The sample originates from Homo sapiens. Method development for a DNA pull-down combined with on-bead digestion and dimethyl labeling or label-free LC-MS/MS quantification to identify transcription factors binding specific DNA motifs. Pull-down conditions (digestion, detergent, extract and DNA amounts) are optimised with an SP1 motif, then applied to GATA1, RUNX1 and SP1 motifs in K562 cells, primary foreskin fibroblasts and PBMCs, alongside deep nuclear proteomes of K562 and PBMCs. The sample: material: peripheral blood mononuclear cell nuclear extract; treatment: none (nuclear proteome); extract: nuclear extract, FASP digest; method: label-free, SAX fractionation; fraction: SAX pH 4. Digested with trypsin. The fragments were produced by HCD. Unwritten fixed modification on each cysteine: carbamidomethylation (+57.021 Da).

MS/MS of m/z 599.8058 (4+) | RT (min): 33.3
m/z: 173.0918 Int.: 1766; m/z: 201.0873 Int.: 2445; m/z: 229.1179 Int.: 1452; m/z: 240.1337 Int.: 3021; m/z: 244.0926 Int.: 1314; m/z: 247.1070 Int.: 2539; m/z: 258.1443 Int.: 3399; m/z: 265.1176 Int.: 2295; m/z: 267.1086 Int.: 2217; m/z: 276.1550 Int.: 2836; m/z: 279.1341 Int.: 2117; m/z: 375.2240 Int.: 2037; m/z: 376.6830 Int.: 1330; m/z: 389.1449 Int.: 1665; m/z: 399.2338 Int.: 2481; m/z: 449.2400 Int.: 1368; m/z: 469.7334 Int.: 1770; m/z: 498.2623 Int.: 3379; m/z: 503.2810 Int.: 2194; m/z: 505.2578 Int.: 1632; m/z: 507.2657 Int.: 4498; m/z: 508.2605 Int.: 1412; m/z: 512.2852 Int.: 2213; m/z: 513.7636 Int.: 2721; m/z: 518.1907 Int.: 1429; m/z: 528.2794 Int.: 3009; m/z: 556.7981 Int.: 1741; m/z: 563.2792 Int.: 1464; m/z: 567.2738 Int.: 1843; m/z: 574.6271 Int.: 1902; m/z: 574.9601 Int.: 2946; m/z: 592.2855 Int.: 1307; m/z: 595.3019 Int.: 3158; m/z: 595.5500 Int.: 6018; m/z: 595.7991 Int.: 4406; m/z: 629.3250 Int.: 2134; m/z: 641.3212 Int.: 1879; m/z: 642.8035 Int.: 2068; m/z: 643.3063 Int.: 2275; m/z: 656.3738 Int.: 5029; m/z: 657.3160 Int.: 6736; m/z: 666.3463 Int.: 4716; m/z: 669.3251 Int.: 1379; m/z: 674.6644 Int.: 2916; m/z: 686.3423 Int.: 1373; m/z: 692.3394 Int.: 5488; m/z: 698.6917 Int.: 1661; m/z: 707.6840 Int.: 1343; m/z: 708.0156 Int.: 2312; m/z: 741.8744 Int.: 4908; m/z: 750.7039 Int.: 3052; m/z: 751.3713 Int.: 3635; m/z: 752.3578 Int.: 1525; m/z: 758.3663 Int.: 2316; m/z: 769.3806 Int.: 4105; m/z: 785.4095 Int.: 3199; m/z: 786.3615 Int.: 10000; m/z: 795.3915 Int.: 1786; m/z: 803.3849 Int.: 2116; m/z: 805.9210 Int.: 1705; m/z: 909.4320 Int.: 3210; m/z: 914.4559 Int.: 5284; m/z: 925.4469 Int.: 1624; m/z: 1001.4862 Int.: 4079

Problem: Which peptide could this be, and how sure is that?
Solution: RLEEEEKVVEEEKQEHVEK (very strong)

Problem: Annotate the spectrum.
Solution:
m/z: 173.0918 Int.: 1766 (n/a); m/z: 201.0873 Int.: 2445 (n/a); m/z: 229.1179 Int.: 1452 (int. VE); m/z: 240.1337 Int.: 3021 (n/a); m/z: 244.0926 Int.: 1314 (n/a); m/z: 247.1070 Int.: 2539 (n/a); m/z: 258.1443 Int.: 3399 (y2-H2O); m/z: 265.1176 Int.: 2295 (n/a); m/z: 267.1086 Int.: 2217 (int. EH); m/z: 276.1550 Int.: 2836 (y2); m/z: 279.1341 Int.: 2117 (n/a); m/z: 375.2240 Int.: 2037 (y3); m/z: 376.6830 Int.: 1330 (y6-NH3++); m/z: 389.1449 Int.: 1665 (n/a); m/z: 399.2338 Int.: 2481 (b3); m/z: 449.2400 Int.: 1368 (y7++); m/z: 469.7334 Int.: 1770 (n/a); m/z: 498.2623 Int.: 3379 (b8-H2O++); m/z: 503.2810 Int.: 2194 (n/a); m/z: 505.2578 Int.: 1632 (y8-NH3++); m/z: 507.2657 Int.: 4498 (b8++); m/z: 508.2605 Int.: 1412 (n/a); m/z: 512.2852 Int.: 2213 (y4); m/z: 513.7636 Int.: 2721 (y8++); m/z: 518.1907 Int.: 1429 (n/a); m/z: 528.2794 Int.: 3009 (b4); m/z: 556.7981 Int.: 1741 (b9++); m/z: 563.2792 Int.: 1464 (n/a); m/z: 567.2738 Int.: 1843 (n/a); m/z: 574.6271 Int.: 1902 (n/a); m/z: 574.9601 Int.: 2946 (n/a); m/z: 592.2855 Int.: 1307 (n/a); m/z: 595.3019 Int.: 3158 (p-H2O++++); m/z: 595.5500 Int.: 6018 (p-NH3++++); m/z: 595.7991 Int.: 4406 (p-NH3++++ isotope); m/z: 629.3250 Int.: 2134 (a5); m/z: 641.3212 Int.: 1879 (y5); m/z: 642.8035 Int.: 2068 (y10++); m/z: 643.3063 Int.: 2275 (y10++ isotope); m/z: 656.3738 Int.: 5029 (n/a); m/z: 657.3160 Int.: 6736 (b5); m/z: 666.3463 Int.: 4716 (n/a); m/z: 669.3251 Int.: 1379 (n/a); m/z: 674.6644 Int.: 2916 (b16+++); m/z: 686.3423 Int.: 1373 (n/a); m/z: 692.3394 Int.: 5488 (y11++); m/z: 698.6917 Int.: 1661 (n/a); m/z: 707.6840 Int.: 1343 (b17+++); m/z: 708.0156 Int.: 2312 (b17+++ isotope); m/z: 741.8744 Int.: 4908 (y12++); m/z: 750.7039 Int.: 3052 (b18+++); m/z: 751.3713 Int.: 3635 (y6-H2O); m/z: 752.3578 Int.: 1525 (y6-NH3); m/z: 758.3663 Int.: 2316 (a6); m/z: 769.3806 Int.: 4105 (y6); m/z: 785.4095 Int.: 3199 (n/a); m/z: 786.3615 Int.: 10000 (b6); m/z: 795.3915 Int.: 1786 (n/a); m/z: 803.3849 Int.: 2116 (n/a); m/z: 805.9210 Int.: 1705 (y13++); m/z: 909.4320 Int.: 3210 (n/a); m/z: 914.4559 Int.: 5284 (b7); m/z: 925.4469 Int.: 1624 (n/a); m/z: 1001.4862 Int.: 4079 (n/a)

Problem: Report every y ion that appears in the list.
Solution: y2, y3, y4, y5, y6, y7, y8, y10, y11, y12 and y13.

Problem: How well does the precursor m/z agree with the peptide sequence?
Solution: Compared with the calculated m/z (599.8040), the error amounts to +3.1 ppm.